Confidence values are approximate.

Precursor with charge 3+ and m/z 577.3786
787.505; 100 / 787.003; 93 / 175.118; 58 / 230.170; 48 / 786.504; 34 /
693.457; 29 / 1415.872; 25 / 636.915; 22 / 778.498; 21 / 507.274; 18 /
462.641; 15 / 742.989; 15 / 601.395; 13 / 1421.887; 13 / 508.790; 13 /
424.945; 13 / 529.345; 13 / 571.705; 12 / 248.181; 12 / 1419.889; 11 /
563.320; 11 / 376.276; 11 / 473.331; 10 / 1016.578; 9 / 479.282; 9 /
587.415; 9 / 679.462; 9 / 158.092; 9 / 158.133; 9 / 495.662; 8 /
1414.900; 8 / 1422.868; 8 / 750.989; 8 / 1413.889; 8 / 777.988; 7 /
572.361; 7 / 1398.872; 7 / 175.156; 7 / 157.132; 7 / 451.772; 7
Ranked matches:
1) (tmt)-K(tmt)K(tmt)QEALVAR (0.99)
Modified residues: a TMT 6/10/11-plex tag on the N-terminus, a TMT 6/10/11-plex tag on K1 and a TMT 6/10/11-plex tag on K2
Molecular formula: C69[13C]12H143N18[15N]3O19
Calculated monoisotopic mass: 1729.1183 Da
Cleavages seen: 5 of 8
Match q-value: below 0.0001
Species: Homo sapiens
Observed mass: 1729.114 Da
Peak assignments:
y1	175.12
y5	529.35
b4++	601.40
b5++	636.92
b6++	693.46
b7++	742.99
y1-NH3	158.09
prec-NH3+++	571.71
tag ion	230.17

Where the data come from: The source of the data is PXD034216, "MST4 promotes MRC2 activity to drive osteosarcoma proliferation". The sample was taken from Homo sapiens. enzyme=trypsin. Mass spectrometer Orbitrap Fusion, fragmentation HCD.